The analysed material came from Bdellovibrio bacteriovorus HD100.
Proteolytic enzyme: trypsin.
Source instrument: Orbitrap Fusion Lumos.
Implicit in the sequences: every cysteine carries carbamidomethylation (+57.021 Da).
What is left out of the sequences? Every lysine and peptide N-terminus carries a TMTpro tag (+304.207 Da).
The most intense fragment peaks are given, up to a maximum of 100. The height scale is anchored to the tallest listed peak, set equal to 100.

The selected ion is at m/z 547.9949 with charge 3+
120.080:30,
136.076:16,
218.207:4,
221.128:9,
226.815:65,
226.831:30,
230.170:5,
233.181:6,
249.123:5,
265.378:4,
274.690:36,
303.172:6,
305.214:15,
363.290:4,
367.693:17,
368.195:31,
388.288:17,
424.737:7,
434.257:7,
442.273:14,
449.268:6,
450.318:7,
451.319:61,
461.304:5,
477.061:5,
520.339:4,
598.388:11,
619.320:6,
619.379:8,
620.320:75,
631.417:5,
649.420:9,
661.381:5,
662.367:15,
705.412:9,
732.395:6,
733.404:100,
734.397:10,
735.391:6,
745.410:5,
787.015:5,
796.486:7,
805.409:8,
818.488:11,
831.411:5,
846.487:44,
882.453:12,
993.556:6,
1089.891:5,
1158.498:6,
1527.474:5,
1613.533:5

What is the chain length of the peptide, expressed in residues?
9 amino acid residues.

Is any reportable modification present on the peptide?
None.

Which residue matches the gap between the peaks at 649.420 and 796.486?
The two peaks differ by 147.066; this matches phenylalanine (F), residue mass 147.068.

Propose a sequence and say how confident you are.
EADLIFTPK [very strong, 99%]

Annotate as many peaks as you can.
451.32 = y1, 274.69 = y2++, 649.42 = y3, 796.49 = y4, 434.26 = b1, 620.32 = b3, 733.40 = b4, 846.49 = b5, 993.56 = b6, 705.41 = a4, 818.49 = a5, 221.13 = FT-CO internal, 249.12 = FT internal, 120.08 = imm. F, 305.21 = cleaved tag

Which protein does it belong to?
Putative outer membrane protein (Bd3059, Q6MIT9), residues 89 to 97.

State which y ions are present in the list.
y1, y2, y3 and y4.

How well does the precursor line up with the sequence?
By calculation the m/z is 547.9951, which means an error of -0.4 ppm.